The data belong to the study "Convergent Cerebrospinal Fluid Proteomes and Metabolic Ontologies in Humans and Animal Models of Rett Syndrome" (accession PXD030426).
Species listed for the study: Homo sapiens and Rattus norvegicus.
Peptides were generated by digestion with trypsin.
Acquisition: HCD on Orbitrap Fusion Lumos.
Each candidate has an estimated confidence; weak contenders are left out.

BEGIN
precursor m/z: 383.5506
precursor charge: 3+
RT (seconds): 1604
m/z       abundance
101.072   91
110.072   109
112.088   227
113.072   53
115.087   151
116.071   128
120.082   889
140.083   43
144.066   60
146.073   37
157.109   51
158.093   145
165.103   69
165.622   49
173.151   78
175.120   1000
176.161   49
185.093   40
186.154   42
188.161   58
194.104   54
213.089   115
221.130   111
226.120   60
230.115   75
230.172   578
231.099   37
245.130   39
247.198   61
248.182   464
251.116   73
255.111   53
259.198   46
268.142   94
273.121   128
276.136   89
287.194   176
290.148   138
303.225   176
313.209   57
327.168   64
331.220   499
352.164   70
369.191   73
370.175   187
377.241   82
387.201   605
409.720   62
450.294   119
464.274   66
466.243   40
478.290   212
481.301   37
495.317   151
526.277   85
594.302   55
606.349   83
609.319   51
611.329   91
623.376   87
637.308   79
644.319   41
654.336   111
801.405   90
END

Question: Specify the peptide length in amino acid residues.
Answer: 7 residues long.

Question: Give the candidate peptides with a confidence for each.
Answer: {"[TMT6plex]-TFQRPDR": "99%"}

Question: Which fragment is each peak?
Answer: 101.072 (immonium Q), 112.088 (immonium R-NH3), 120.082 (immonium F), 157.109 (y1-H2O), 158.093 (y1-NH3), 175.120 (y1), 185.093 (int. PD-CO), 194.104 (y3++), 213.089 (int. PD), 230.172 (whole tag), 273.121 (y2-NH3), 276.136 (int. FQ), 290.148 (y2), 303.225 (a1), 331.220 (b1), 369.191 (y3-H2O), 370.175 (y3-NH3), 387.201 (y3), 409.720 (y6++), 450.294 (a2), 478.290 (b2), 526.277 (y4-NH3), 606.349 (b3), 654.336 (y5-NH3), 801.405 (y6-NH3)

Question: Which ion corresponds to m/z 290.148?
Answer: m/z 290.148 represents y2, namely the last 2 residues (DR), charge 1+.

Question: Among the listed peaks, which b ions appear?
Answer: b1, b2 and b3.

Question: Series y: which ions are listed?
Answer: y1, y2, y3 and y6.